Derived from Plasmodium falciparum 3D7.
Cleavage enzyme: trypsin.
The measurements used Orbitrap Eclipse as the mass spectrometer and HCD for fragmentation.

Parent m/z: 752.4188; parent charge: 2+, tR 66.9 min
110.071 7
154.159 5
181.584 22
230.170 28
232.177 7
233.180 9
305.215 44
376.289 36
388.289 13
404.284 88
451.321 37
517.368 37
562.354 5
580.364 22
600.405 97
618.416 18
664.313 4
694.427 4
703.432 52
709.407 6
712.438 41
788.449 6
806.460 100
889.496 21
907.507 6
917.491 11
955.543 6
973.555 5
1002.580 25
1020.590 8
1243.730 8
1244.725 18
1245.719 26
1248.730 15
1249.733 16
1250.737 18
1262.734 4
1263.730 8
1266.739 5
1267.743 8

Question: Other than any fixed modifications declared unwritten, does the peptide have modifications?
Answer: Yes, it has a TMTpro tag on the N-terminus, phosphorylation on T3 and a TMTpro tag on K7.

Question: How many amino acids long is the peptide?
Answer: A total of 7 residues.

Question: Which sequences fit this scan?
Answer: (+304.21)-VLT(+79.97)PEEK(+304.21)
Assignment confidence: near certain

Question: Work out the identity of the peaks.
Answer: 451.321 = y1, 580.364 = y2, 709.407 = y3, 806.460 = y4, 404.284 = b1, 517.368 = b2, 562.354 = y2-H2O, 788.449 = y4-H2O, 889.496 = y5-H3PO4, 1002.580 = y6-H3PO4, 600.405 = b3-H3PO4, 955.543 = b6-H3PO4, 376.289 = a1, 703.432 = prec-H3PO4++, 305.215 = tag ion